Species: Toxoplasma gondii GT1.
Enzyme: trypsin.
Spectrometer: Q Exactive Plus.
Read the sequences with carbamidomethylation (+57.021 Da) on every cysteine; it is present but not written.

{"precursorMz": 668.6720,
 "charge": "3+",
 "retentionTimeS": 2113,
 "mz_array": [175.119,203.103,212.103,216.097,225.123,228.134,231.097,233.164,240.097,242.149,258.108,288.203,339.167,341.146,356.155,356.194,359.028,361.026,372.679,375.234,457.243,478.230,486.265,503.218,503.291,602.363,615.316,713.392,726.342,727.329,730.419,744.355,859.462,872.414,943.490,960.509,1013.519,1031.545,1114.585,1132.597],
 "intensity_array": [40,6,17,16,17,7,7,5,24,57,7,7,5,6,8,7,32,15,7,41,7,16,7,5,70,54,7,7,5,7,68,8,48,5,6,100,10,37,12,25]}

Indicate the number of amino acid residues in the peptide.
It has 18 residues.

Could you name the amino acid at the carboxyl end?
R, that is, arginine.

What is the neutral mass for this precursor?
Applying (m/z − 1.00728) × 3 yields 2002.994 Da.

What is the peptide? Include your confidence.
LQNTSAEQTATEQVQSLR (firm)

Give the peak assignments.
175.119 (y(1)), 203.103 (int(TE-28)), 216.097 (int(NT)), 225.123 (b(2)-17), 228.134 (int(QV)), 231.097 (int(TE)), 240.097 (int(EQ-18)), 242.149 (b(2)), 258.108 (int(EQ)), 288.203 (y(2)), 339.167 (b(3)-17), 356.194 (b(3)), 375.234 (y(3)), 457.243 (b(4)), 486.265 (y(4)-17), 503.291 (y(4)), 602.363 (y(5)), 615.316 (b(6)), 713.392 (y(6)-17), 726.342 (b(7)-18), 727.329 (b(7)-17), 730.419 (y(6)), 744.355 (b(7)), 859.462 (y(7)), 872.414 (b(8)), 943.490 (y(8)-17), 960.509 (y(8)), 1031.545 (y(9)), 1114.585 (y(10)-18), 1132.597 (y(10))

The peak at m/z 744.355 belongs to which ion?
It is b(7) at m/z 744.355: the first 7 residues (LQNTSAE), charge 1+.

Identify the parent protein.
Uncharacterized protein (TGGT1_311890, S7W1V1), residues 69 to 86.

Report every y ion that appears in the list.
y1, y2, y3, y4, y5, y6, y7, y8, y9 and y10.

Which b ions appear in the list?
b2, b3, b4, b6, b7 and b8.